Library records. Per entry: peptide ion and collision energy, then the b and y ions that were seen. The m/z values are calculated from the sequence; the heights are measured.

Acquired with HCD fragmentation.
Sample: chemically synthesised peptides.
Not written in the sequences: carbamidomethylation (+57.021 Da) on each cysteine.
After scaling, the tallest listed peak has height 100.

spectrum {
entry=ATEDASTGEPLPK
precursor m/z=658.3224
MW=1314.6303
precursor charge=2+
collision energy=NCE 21
         m/z       Height   assignment
      147.11            8          y_1
      173.09           43          b_2
      244.17           90          y_2
      302.13           12          b_3
      357.25            4          y_3
      417.16           39          b_4
      454.30           53          y_4
      488.20           51          b_5
      572.28           33       y_11++
      575.23           18          b_6
      583.34           13          y_5
      622.80           18       y_12++
      640.37           56          y_6
      676.28            9          b_7
      733.30            6          b_8
      741.41           55          y_7
      828.45          100          y_8
      862.34           20          b_9
      899.48           33          y_9
     1014.51           42         y_10
     1072.48           25         b_11
     1143.55           29         y_11
}

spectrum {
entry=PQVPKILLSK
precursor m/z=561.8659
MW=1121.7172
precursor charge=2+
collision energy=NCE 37
         m/z       Height   assignment
      147.11            7          y_1
      226.12          100          b_2
      234.14           17          y_2
      325.19           20          b_3
      332.21            1        b_6++
      347.23            7          y_3
      388.76            1        b_7++
      399.78            3        y_7++
      422.24            1          b_4
      449.31            1        y_8++
      460.31           11          y_4
      513.34            1        y_9++
      550.33            2          b_5
      573.40            7          y_5
      663.42            3          b_6
      701.49            3          y_6
      776.50            3          b_7
      798.54           38          y_7
      889.59            1          b_8
      897.61           11          y_8
     1025.67            2          y_9
}

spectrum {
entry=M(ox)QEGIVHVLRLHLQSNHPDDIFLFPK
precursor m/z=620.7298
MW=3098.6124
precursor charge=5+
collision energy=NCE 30
         m/z       Height   assignment
      147.11           18          y_1
      244.17          100          y_2
      276.10           10          b_2
      391.23           17          y_3
      405.14            3          b_3
      406.19            3        b_7++
      462.17            2          b_4
      504.32            8          y_4
      546.29           64        y_9++
      575.25            2          b_5
      590.32            8       b_10++
      603.31            7      y_15+++
      651.39           12          y_5
      670.35            6      b_17+++
      715.39            6       b_12++
      730.73            9      y_18+++
      763.75           18      y_19+++
      779.39           18       y_13++
      779.39           18      b_20+++
      809.44           14      y_20+++
      817.09           14      b_21+++
      842.46            3      y_21+++
      879.50           15          y_7
      936.50            8       b_16++
      994.52           14          y_8
     1023.53            3          b_9
     1091.58           12          y_9
}

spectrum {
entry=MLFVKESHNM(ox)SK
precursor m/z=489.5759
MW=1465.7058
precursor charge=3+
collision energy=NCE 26
         m/z       Height   assignment
      147.11            3          y_1
      245.13           15          b_2
      360.16            6        y_6++
      392.20            4          b_3
      488.73           16        y_8++
      495.22            2          y_4
      538.26           20        y_9++
      611.80          100       y_10++
      668.34           42       y_11++
      719.31            2          y_6
      848.36            5          y_7
      976.45            6          y_8
}

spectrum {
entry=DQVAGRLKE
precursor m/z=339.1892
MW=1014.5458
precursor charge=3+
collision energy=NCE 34
         m/z       Height   assignment
      148.06           61          y_1
      244.09           25          b_2
      276.16           11          y_2
      301.68           39        y_5++
      337.20          100        y_6++
      386.74           12        y_7++
      389.24            7          y_3
      602.36           53          y_5
      673.40           93          y_6
}

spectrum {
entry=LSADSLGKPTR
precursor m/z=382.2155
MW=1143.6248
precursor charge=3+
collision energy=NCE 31
         m/z       Height   assignment
      175.12           21          y_1
      201.12           20          b_2
      276.17            3          y_2
      279.67            5        y_5++
      336.21            8        y_6++
      373.22           57          y_3
      379.73           40        y_7++
      437.24           37        y_8++
      472.76           41        y_9++
      474.22            3          b_5
      501.31           12          y_4
      516.28           85       y_10++
      558.34          100          y_5
      671.42           18          y_6
      758.45           21          y_7
      873.48           23          y_8
}

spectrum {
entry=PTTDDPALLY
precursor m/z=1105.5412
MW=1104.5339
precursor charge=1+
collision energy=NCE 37
         m/z       Height   assignment
      182.08            2          y_1
      199.11           33          b_2
      295.17            5          y_2
      300.16            6          b_3
      408.25            1          y_3
      415.18           55          b_4
      530.21          100          b_5
      576.34            2          y_5
      627.26            7          b_6
      698.30           19          b_7
      811.38            4          b_8
}

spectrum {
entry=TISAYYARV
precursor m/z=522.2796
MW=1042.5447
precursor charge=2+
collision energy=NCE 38
         m/z       Height   assignment
      118.09            1          y_1
      215.14           15          b_2
      274.19            2          y_2
      302.17            3          b_3
      345.22            5          y_3
      508.29           12          y_4
      671.35           18          y_5
      742.39           12          y_6
      829.42          100          y_7
}

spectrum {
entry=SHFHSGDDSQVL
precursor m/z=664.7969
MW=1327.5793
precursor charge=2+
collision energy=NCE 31
         m/z       Height   assignment
      132.10           13          y_1
      225.10           27          b_2
      231.17           37          y_2
      372.17           16          b_3
      442.17           57        b_8++
      485.69           52        b_9++
      509.23           16          b_4
      549.72          100       b_10++
      599.25           13       b_11++
      768.31           14          b_7
      883.33           39          b_8
      970.36           36          b_9
     1098.42           89         b_10
}

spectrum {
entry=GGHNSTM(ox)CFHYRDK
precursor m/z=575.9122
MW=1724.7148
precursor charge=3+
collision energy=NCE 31
         m/z       Height   assignment
      147.11           16          y_1
      252.11           95          b_3
      262.14            8          y_2
      359.69           16        y_5++
      366.15           31          b_4
      418.24           16          y_3
      554.23           11          b_6
      573.22           14       b_10++
      581.30           63          y_4
      586.75           14        y_8++
      637.28           26        y_9++
      680.79           49       y_10++
      701.27           13          b_7
      718.36           59          y_5
      737.81          100       y_11++
      861.30            8          b_8
      865.43           18          y_6
     1025.46           18          y_7
}

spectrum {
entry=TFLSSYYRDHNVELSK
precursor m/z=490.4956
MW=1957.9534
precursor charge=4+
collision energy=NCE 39
         m/z       Height   assignment
      147.11           67          y_1
      234.14          100          y_2
      249.12           50          b_2
      345.20            1        y_6++
      347.23           54          y_3
      476.27           34          y_4
      504.25           19      y_12+++
      533.26            3      y_13+++
      575.34           15          y_5
      630.82           11       y_10++
      689.38           11          y_6
      712.35           14       y_11++
      755.87           18       y_12++
      799.38           34       y_13++
      826.44            7          y_7
     1423.70            1         y_11
}

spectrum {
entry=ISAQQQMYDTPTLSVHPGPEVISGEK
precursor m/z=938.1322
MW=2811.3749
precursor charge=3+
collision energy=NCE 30
         m/z       Height   assignment
      147.11            4          y_1
      201.12           16          b_2
      333.18            4          y_3
      400.22           14          b_4
      420.21           16          y_4
      506.77            4       y_10++
      528.28           10          b_5
      533.29           10          y_5
      656.34            4          b_6
      668.35            8       y_13++
      787.38            4          b_7
      823.94           46       y_16++
      858.46            8          y_8
      874.46           45       y_17++
      915.48           16          y_9
      931.98           26       y_18++
     1012.53          100         y_10
     1013.51           75       y_19++
     1079.03           37       y_20++
     1143.06            9       y_21++
     1149.59           20         y_11
     1207.09            9       y_22++
     1248.66            4         y_12
     1335.69           11         y_13
     1646.87           12         y_16
}

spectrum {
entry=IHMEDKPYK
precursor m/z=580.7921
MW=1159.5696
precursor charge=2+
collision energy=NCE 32
         m/z       Height   assignment
      147.11           42          y_1
      251.15           98          b_2
      310.18           10          y_2
      382.19           11          b_3
      407.23           33          y_3
      524.25          100        y_8++
      535.32           22          y_4
      779.39           24          y_6
      910.43           90          y_7
}

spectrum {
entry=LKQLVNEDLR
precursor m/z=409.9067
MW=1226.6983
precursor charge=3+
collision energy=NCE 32
         m/z       Height   assignment
      175.12           24          y_1
      242.19           10          b_2
      288.20          100          y_2
      370.24           17          b_3
      403.23           18          y_3
      483.33           17          b_4
      493.77            1        y_8++
      532.27           18          y_4
      557.81            2        y_9++
      582.40            3          b_5
      646.32           46          y_5
      745.38            5          y_6
      858.47            5          y_7
      986.53            3          y_8
}